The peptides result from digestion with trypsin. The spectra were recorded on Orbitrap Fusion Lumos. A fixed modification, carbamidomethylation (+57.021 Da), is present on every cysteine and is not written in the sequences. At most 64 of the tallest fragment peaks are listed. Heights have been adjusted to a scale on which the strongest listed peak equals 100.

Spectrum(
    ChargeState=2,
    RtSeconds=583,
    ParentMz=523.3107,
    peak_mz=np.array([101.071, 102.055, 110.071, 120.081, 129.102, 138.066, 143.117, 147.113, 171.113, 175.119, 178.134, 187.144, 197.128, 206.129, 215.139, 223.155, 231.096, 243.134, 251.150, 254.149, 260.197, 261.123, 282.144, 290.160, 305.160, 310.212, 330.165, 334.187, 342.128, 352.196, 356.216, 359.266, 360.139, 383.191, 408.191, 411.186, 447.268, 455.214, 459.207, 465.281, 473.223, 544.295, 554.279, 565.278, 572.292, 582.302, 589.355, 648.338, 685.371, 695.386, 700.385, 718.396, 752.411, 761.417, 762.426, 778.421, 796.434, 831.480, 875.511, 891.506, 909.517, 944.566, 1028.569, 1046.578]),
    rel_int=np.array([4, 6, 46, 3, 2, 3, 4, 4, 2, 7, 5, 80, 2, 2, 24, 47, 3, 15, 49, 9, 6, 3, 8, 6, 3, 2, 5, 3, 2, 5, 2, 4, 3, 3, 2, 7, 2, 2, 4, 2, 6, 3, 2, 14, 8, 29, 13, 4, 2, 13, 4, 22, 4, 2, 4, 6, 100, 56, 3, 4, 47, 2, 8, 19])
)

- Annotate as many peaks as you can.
  147.113,y_1+ +K
260.197,y_2+ +I
359.266,y_3+ +V
589.355,y_5+ +TE
718.396,y_6+ +E
831.480,y_7+ +L
944.566,y_8+ +L
215.139,b_2+ +TL
129.102,y_1-H2O+
700.385,y_6-H2O+
197.128,b_2-H2O+
310.212,b_3-H2O+
187.144,a_2+
330.165,int TEV
342.128,int ETE-H2O
356.216,int LLE
360.139,int ETE
459.207,int ETEV
473.223,int LETE
102.055,immonium E

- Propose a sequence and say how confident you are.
  TLLETEVIK (prob. 99%)

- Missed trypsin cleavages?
  None.